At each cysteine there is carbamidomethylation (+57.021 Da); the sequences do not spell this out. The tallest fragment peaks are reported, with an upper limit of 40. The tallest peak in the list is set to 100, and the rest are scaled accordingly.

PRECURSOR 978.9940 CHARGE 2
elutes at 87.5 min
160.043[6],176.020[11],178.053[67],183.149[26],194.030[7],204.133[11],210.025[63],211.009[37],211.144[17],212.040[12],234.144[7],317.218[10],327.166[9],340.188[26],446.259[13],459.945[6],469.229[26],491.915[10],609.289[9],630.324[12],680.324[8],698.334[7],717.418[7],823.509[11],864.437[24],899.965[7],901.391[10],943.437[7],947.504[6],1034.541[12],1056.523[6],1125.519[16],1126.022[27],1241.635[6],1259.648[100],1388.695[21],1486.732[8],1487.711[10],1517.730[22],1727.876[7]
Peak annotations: y2 at 204.133, y3 at 317.218, y4 at 446.259, y7 at 717.418, y9 at 947.504, y10 at 1034.541, y12 at 1259.648, y12²⁺ at 630.324, y13 at 1388.695, y14 at 1517.730, y16 at 1727.876, y16²⁺ at 864.437, y17²⁺ at 899.965, b4 at 327.166, b7 at 698.334, y12-H2O at 1241.635, b7-H2O at 680.324, int PIE at 340.188, int PIEE at 469.229
Call: ASAPIEEPQSTETAVELGK (0.99)
Molecular formula: C83H137N21O33
Theoretical neutral mass: 1955.9688 Da
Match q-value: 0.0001
Order not fixed by the main ion series: A1-S2, P8-Q9, T11-E12, T13-V15, G18-K19

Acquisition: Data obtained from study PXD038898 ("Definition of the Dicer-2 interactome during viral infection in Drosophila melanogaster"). Organism: Drosophila melanogaster. Conditions of this sample: material: whole adult flies; extract: anti-GFP immunoprecipitate. The protease here was trypsin. The data come from Q Exactive.